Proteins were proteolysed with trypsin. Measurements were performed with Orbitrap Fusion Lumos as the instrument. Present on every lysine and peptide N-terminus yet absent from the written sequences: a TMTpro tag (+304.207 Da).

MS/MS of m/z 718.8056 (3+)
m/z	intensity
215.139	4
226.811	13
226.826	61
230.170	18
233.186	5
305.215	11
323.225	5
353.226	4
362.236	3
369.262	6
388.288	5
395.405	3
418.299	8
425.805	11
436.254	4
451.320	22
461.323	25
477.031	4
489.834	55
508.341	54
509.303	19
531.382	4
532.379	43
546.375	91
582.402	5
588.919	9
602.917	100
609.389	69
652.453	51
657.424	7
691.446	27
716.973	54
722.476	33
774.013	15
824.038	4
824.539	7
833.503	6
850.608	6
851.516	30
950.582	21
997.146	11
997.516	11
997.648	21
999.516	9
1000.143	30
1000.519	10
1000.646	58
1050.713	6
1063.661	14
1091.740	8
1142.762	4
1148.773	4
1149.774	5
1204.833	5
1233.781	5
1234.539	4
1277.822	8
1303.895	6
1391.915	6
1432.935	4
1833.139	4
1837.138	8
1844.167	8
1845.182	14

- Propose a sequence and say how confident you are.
  KLAGILVELTGK, firm

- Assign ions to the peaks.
  LT internal (215.139); tag ion (305.215); y4-NH3 2+ (353.226); b1 2+ (369.262); b2 2+ (425.805); y1 (451.320); b3 2+ (461.323); b4 2+ (489.834); y2 (508.341); b5 2+ (546.375); b6 2+ (602.917); y3 (609.389); b7 2+ (652.453); b8 2+ (716.973); y4 (722.476); b10 2+ (824.038); b10 2+ M+1 (824.539); y5-H2O (833.503); b2 (850.608); y5 (851.516); y6 (950.582); y7 (1063.661); b5 (1091.740); b6 (1204.833); y9 (1233.781); b7 (1303.895); b8 (1432.935)

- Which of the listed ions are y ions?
  y1, y2, y3, y4, y5, y6, y7 and y9.

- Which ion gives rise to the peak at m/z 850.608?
  The annotation at m/z 850.608 is b2, which stands for the first 2 residues (KL), charge 1+.

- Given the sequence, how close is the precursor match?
  The error is -0.9 ppm relative to the theoretical m/z of 718.8062.